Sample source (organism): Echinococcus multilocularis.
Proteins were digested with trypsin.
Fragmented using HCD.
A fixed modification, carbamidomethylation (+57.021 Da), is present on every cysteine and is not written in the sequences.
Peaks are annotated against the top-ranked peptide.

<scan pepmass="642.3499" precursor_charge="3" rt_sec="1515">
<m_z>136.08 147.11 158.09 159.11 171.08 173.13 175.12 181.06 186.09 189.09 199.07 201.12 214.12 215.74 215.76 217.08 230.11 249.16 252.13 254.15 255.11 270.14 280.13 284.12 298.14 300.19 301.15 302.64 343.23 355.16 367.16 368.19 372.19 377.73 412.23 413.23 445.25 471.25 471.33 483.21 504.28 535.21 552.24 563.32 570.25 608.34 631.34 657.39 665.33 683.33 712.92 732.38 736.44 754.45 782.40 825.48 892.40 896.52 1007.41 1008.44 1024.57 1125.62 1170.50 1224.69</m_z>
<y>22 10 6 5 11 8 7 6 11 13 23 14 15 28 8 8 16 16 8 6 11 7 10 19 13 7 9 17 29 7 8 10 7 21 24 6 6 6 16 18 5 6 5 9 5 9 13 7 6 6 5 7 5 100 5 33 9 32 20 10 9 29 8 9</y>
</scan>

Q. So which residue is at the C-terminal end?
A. The residue is lysine (K).

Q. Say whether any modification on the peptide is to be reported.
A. No modifications to list.

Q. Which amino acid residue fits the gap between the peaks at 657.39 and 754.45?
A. The two peaks differ by 97.06; this matches proline (P), residue mass 97.05.

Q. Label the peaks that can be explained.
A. [(147.11, "y1"), (343.23, "y3"), (471.33, "y4"), (657.39, "y6"), (754.45, "y7"), (377.73, "y7 2+"), (825.48, "y8"), (896.52, "y9"), (1125.62, "y11"), (563.32, "y11 2+"), (1224.69, "y12"), (712.92, "y14 2+"), (217.08, "b2"), (736.44, "y7-H2O"), (504.28, "y10-NH3 2+"), (199.07, "b2-H2O"), (298.14, "b3-H2O"), (483.21, "b5-H2O"), (570.25, "b6-H2O"), (683.33, "b7-H2O"), (782.40, "b8-H2O"), (189.09, "a2"), (158.09, "NA-CO internal"), (173.13, "SL-CO internal"), (186.09, "NA internal"), (201.12, "SL internal"), (214.12, "VN internal"), (230.11, "TQ internal"), (284.12, "PGE internal"), (300.19, "SLV internal"), (301.15, "SVN internal"), (355.16, "APGE internal"), (368.19, "QAAP internal"), (372.19, "SVNA internal"), (608.34, "PGEKPV internal")]

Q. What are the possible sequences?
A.
1. ESVNASLVTQAAPGEKPVK | 99%